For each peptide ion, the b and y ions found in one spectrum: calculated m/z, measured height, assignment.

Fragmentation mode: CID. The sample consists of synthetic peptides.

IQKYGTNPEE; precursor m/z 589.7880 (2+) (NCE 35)
[242.150, 26.0] = b2
[277.103, 1.0] = y2
[370.245, 5.0] = b3
[374.156, 49.0] = y3
[451.740, 3.0] = b8^2+
[488.199, 12.0] = y4
[516.261, 35.0] = b9^2+
[533.308, 34.0] = b4
[646.268, 9.0] = y6
[691.377, 12.0] = b6
[805.420, 41.0] = b7
[809.331, 42.0] = y7
[902.473, 4.0] = b8
[937.426, 100.0] = y8
[1031.516, 6.0] = b9
[1065.485, 6.0] = y9

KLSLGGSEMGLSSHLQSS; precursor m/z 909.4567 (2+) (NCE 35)
[321.140, 4.0] = y3
[329.218, 3.0] = b3
[434.225, 2.0] = y4
[442.302, 6.0] = b4
[499.324, 3.0] = b5
[556.345, 5.0] = b6
[571.283, 12.0] = y5
[643.377, 4.0] = b7
[658.315, 12.0] = y6
[660.298, 2.0] = y13^2+
[688.809, 2.0] = y14^2+
[692.848, 34.0] = b14^2+
[745.348, 28.0] = y7
[749.390, 55.0] = b15^2+
[772.420, 15.0] = b8
[788.867, 6.0] = y16^2+
[813.419, 100.0] = b16^2+
[845.409, 10.0] = y17^2+
[856.935, 69.0] = b17^2+
[858.432, 8.0] = y8
[903.460, 1.0] = b9
[915.453, 6.0] = y9
[960.482, 8.0] = b10
[1046.494, 18.0] = y10
[1073.566, 36.0] = b11
[1160.598, 18.0] = b12
[1175.536, 7.0] = y11
[1247.630, 17.0] = b13
[1262.568, 5.0] = y12
[1319.590, 8.0] = y13
[1376.611, 18.0] = y14
[1384.689, 26.0] = b14
[1489.695, 7.0] = y15
[1497.773, 27.0] = b15
[1576.727, 11.0] = y16
[1689.811, 3.0] = y17

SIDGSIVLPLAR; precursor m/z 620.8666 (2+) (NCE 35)
[201.123, 3.0] = b2
[316.150, 3.0] = b3
[373.172, 3.0] = b4
[456.293, 81.0] = y4
[460.204, 6.0] = b5
[520.809, 4.0] = y10^2+
[569.377, 59.0] = y5
[573.288, 18.0] = b6
[668.445, 100.0] = y6
[672.356, 13.0] = b7
[781.529, 27.0] = y7
[785.440, 18.0] = b8
[868.561, 6.0] = y8
[925.583, 7.0] = y9
[1040.610, 20.0] = y10
[1066.614, 2.0] = b11

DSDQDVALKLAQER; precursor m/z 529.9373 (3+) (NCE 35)
[175.119, 5.0] = y1
[203.066, 7.0] = b2
[304.162, 2.0] = y2
[318.093, 2.0] = b3
[372.722, 8.0] = y6^2+
[429.264, 7.0] = y7^2+
[432.220, 14.0] = y3
[446.152, 2.0] = b4
[464.782, 20.0] = y8^2+
[486.735, 2.0] = b9^2+
[503.257, 10.0] = y4
[514.317, 11.0] = y9^2+
[543.277, 2.0] = b10^2+
[561.179, 2.0] = b5
[571.830, 27.0] = y10^2+
[616.341, 7.0] = y5
[635.859, 36.0] = y11^2+
[642.825, 1.0] = b12^2+
[660.247, 1.0] = b6
[693.373, 100.0] = y12^2+
[731.284, 5.0] = b7
[736.889, 2.0] = y13^2+
[844.368, 3.0] = b8

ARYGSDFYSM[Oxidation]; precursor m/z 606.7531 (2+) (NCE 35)
[228.146, 5.0] = b2
[253.085, 53.0] = y2
[391.209, 3.0] = b3
[399.182, 2.0] = b7^2+
[416.149, 27.0] = y3
[448.230, 8.0] = b4
[480.714, 4.0] = b8^2+
[524.230, 15.0] = b9^2+
[535.262, 6.0] = b5
[563.217, 10.0] = y4
[571.235, 3.0] = y9^2+
[650.289, 19.0] = b6
[678.244, 2.0] = y5
[765.276, 12.0] = y6
[797.358, 48.0] = b7
[822.297, 2.0] = y7
[960.421, 100.0] = b8
[985.361, 11.0] = y8
[1047.453, 50.0] = b9

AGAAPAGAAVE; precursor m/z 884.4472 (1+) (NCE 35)
[368.193, 12.0] = b5
[439.230, 11.0] = b6
[496.251, 7.0] = b7
[567.289, 23.0] = b8
[614.314, 77.0] = y7
[638.326, 40.0] = b9
[685.352, 13.0] = y8
[737.394, 100.0] = b10
[756.389, 2.0] = y9

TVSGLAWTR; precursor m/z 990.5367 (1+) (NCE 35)
[276.167, 9.7] = y2
[288.155, 25.8] = b3
[345.177, 6.5] = b4
[458.261, 12.9] = b5
[462.246, 100.0] = y3
[529.298, 64.5] = b6
[533.283, 74.2] = y4
[646.367, 29.0] = y5
[703.389, 93.6] = y6
[715.377, 61.3] = b7
[790.421, 77.4] = y7
[816.425, 61.3] = b8
[889.489, 38.7] = y8

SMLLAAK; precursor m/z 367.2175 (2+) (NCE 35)
[147.113, 2.0] = y1
[218.150, 2.0] = y2
[219.080, 35.0] = b2
[289.187, 5.0] = y3
[323.701, 2.0] = y6^2+
[332.164, 7.0] = b3
[402.271, 12.0] = y4
[445.248, 3.0] = b4
[515.355, 100.0] = y5
[516.285, 18.0] = b5
[587.322, 3.0] = b6

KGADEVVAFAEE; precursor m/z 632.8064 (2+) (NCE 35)
[277.103, 14.0] = y2
[300.653, 1.0] = b6^2+
[348.140, 44.0] = y3
[350.187, 1.0] = b7^2+
[372.188, 2.0] = b4
[385.706, 2.0] = b8^2+
[459.240, 11.0] = b9^2+
[495.209, 58.0] = y4
[501.230, 4.0] = b5
[559.280, 67.0] = b11^2+
[566.246, 36.0] = y5
[600.299, 24.0] = b6
[665.314, 17.0] = y6
[699.367, 46.0] = b7
[764.383, 3.0] = y7
[770.404, 45.0] = b8
[893.425, 3.0] = y8
[917.473, 100.0] = b9
[988.510, 61.0] = b10
[1117.552, 37.0] = b11